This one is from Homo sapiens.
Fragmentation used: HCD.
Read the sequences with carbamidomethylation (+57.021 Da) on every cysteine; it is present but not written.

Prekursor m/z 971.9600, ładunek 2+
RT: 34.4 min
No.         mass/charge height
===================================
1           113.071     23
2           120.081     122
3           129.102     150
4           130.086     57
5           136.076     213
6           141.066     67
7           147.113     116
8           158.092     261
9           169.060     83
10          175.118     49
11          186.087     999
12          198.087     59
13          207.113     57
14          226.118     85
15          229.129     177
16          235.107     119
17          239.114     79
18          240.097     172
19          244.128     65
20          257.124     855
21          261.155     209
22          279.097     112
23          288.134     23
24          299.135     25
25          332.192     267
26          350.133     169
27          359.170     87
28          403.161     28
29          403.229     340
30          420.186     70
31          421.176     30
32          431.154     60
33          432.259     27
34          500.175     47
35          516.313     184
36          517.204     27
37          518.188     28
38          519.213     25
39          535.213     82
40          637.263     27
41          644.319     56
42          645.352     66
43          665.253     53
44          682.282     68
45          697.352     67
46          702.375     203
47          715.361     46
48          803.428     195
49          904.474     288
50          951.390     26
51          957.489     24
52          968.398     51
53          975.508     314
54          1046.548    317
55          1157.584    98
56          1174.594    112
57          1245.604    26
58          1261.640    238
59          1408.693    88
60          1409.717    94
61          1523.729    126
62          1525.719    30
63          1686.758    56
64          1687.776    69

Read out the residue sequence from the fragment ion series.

The neutral mass is 1941.905 Da for the 2+ precursor at m/z 971.9600.

In the y series, reading runs from the C-terminus and begins at water plus a proton (19.018):
y1 147.113: +128.095 = K
y2 261.155: +114.042 = N
y3 332.192: +71.037 = A
y4 403.229: +71.037 = A
y5 516.313: +113.084 = L/I
y6 645.352: +129.039 = E
y7 702.375: +57.023 = G
y8 803.428: +101.053 = T
y9 904.474: +101.046 = T
y10 975.508: +71.034 = A
y11 1046.548: +71.040 = A
y12 1174.594: +128.046 = Q
y13 1261.640: +87.046 = S
y14 1408.693: +147.053 = F
y15 1523.729: +115.036 = D
The gap from the last y ion to the whole peptide (MH+) is 419.18, which corresponds to a gap, not read here

b ladder, starting at 1.007 for a proton, read from the N-terminus:
b2 186.087: +185.080 = possibly A + N, or G + Q
b3 257.124: +71.037 = A
b4 420.186: +163.062 = Y
b5 535.213: +115.027 = D
b6 682.282: +147.069 = F

Partial sequence: <gap 185.080>AYDFSQAATTGELAANK. Mass does not tell L from I, so L stands for either.

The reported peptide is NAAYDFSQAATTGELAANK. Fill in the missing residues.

185.080 Da is NA, whose residues add up to 185.080.
The peptide's calculated mass is 1941.907 Da.

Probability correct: 99%
What each peak is: 186.087: b2 | 257.124: b3 | 403.229: y4 | 1046.548: y11 | 975.508: y10 | 904.474: y9 | 332.192: y3 | 158.092: a2 | 1261.640: y13 | 136.076: imm. Y | 261.155: y2 | 702.375: y7 | 803.428: y8 | 516.313: y5 | 229.129: a3 | 240.097: b3-NH3 | 350.133: internal-AYD | 129.102: y1-H2O | 1523.729: y15 | 120.081: imm. F | 235.107: internal-AY | 147.113: y1 | 1174.594: y12 | 279.097: internal-YD | 1157.584: y12-NH3 | 1408.693: y14 | 169.060: b2-NH3 | 535.213: b5 | 239.114: b3-H2O | 420.186: b4 | 682.282: b6 | 645.352: y6 | 244.128: y2-NH3 | 130.086: y1-NH3 | 207.113: internal-AY-CO | 665.253: b6-NH3 | 518.188: b5-NH3 | 403.161: b4-NH3 | 517.204: b5-H2O | 951.390: b9-NH3 | 957.489: y10-H2O